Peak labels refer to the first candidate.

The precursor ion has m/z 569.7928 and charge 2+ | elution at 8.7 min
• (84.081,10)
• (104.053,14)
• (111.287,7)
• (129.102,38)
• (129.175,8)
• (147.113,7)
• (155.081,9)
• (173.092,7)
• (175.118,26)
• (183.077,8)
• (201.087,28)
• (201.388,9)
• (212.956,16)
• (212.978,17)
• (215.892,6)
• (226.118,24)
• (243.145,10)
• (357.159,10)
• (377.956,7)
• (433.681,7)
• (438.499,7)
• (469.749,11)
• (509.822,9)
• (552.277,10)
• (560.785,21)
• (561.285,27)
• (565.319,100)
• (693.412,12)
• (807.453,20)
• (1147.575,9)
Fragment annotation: y(1) at 175.118, y(5) at 565.319, y(6) at 693.412, y(7) at 807.453, y(8)^2 at 469.749, b(2) at 201.087, b(2)-H2O at 183.077, a(2) at 173.092, precursor-H2O^2 at 560.785, internal PG at 155.081, internal NK at 243.145, K-NH3 immonium at 84.081, M immonium at 104.053, precursor-H2O^2 iso1 at 561.285
Proposed sequence: EAMNKPGHVR [almost certain]
Modified residues: none; Molecular formula: C47H79N17O14S; Mass error: -0.2 ppm; Species: Bos taurus

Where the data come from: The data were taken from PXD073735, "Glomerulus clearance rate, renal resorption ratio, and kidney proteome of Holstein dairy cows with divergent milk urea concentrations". Organism(s): Bos taurus. Sample conditions: strain: German Holstein; material: kidney cortex and medulla; medium: total mixed ration, 15% crude protein. The protease here was trypsin. Instrument for these spectra: Q Exactive HF.